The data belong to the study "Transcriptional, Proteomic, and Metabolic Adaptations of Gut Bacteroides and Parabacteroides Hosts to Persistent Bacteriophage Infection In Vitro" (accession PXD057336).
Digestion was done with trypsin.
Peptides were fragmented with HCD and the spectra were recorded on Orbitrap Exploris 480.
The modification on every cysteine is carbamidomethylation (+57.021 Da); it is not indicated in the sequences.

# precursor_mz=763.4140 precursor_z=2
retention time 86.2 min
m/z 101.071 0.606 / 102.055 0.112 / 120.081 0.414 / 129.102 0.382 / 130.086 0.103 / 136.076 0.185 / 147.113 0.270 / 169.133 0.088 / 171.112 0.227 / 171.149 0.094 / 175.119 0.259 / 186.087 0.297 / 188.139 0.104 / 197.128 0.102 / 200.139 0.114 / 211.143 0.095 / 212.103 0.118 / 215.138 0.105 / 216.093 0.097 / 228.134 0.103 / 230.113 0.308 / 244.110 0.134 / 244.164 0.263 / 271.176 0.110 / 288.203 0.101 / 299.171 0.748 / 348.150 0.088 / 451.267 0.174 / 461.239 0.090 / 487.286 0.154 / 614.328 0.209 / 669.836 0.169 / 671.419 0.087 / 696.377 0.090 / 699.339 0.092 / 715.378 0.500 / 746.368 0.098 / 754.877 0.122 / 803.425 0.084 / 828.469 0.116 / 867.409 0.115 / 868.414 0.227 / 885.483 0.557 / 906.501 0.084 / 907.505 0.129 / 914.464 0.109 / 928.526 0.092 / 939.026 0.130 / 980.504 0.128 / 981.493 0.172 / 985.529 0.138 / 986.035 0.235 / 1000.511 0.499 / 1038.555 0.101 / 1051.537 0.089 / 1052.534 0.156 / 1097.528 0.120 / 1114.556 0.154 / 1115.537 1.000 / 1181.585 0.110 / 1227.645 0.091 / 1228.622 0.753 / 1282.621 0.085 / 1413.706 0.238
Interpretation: IGKLDNGLTYYIR
Probability correct: 0.80
Alternative assignments: IGKLNDGLTYYIR - 0.05
Observed mass: 1524.813 Da
Annotated peaks (first sequence): y1 at 175.12 | y2 at 288.20 | y3 at 451.27 | y4 at 614.33 | y5 at 715.38 | y6 at 828.47 | y7 at 885.48 | y9 at 1114.56 | y10 at 1227.65 | b2 at 171.11 | y2-NH3 at 271.18 | y9-NH3 at 1097.53 | Y immonium at 136.08